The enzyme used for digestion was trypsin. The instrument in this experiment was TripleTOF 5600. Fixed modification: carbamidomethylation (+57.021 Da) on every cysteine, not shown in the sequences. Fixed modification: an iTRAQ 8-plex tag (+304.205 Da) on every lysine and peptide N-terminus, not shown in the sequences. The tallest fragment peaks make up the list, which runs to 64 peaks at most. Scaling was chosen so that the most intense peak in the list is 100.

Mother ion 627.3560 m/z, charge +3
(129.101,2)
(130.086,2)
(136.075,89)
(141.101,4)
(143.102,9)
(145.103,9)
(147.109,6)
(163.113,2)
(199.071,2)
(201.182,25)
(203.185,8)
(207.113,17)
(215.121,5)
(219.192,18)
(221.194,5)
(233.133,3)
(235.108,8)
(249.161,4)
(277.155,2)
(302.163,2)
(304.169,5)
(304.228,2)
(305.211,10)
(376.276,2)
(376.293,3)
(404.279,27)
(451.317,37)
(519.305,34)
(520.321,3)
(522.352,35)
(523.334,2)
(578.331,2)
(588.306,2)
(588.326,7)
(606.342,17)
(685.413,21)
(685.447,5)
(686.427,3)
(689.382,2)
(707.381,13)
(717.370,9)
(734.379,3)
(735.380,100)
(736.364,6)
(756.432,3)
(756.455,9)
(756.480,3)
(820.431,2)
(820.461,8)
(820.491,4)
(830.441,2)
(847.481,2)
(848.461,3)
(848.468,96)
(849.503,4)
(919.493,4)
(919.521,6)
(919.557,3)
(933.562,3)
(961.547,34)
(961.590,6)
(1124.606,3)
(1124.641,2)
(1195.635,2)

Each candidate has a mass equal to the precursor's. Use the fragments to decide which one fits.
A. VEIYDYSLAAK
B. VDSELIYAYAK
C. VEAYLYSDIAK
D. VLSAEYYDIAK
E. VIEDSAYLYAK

B (VDSELIYAYAK). b and y ions matched: 3 for A, 13 for B, 3 for C, 3 for D and 8 for E.

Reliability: 0.99
Ion assignments:
- Imm-Y, 136.075
- internal YA-CO, 207.113
- internal YA, 235.108
- internal IY-CO, 249.161
- internal IY, 277.155
- cleaved tag, 305.211
- b(1), 404.279
- y(1), 451.317
- b(2), 519.305
- y(2), 522.352
- b(3)-H2O, 588.326
- b(3), 606.342
- y(3), 685.413
- a(4), 707.381
- b(4)-H2O, 717.370
- b(4), 735.380
- y(4), 756.455
- b(5)-H2O, 830.441
- b(5), 848.468
- y(5), 919.521
- b(6), 961.547
- b(7), 1124.606
- b(8), 1195.635